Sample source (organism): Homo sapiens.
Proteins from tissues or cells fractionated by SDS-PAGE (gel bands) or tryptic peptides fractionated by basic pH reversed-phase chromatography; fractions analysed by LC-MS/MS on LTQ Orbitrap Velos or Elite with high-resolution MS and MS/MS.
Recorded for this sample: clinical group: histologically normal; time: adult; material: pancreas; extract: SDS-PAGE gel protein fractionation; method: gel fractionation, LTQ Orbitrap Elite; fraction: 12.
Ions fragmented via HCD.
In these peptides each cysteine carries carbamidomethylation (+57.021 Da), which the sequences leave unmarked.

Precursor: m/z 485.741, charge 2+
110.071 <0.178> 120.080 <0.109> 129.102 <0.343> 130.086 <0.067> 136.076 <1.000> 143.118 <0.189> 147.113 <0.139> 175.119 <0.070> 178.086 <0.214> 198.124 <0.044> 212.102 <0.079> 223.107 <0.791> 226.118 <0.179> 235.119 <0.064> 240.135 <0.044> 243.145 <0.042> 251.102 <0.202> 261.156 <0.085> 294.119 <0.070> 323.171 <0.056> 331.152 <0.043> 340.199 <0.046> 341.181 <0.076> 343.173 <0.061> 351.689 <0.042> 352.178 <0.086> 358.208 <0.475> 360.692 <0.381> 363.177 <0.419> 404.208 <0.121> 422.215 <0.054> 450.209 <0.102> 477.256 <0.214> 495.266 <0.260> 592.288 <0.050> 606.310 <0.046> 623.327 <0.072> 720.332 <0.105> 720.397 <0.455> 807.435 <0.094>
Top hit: YSPQHPNK - confident
Molecular formula: C43H63N13O13
Share of listed intensity explained: 76%
Protein match: Olfactomedin-4 (OLFM4, Q6UX06)
Location: 278-285
Observed mass: 969.467 Da
Residues the ladder does not order: none
Peaks accounted for:
110.071,H immonium
129.102,y1-H2O
130.086,y1-NH3
136.076,Y immonium
147.113,y1
198.124,int(PQ-CO)
212.102,int(PN)
223.107,a2
226.118,int(PQ)
235.119,int(HP)
243.145,y2-H2O
251.102,b2
261.156,y2
340.199,y3-H2O
341.181,y3-NH3
352.178,y6-NH3 2+
358.208,y3
360.692,y6 2+
363.177,int(PQH)
404.208,y7 2+
450.209,int(SPQH)
477.256,y4-H2O
495.266,y4
623.327,y5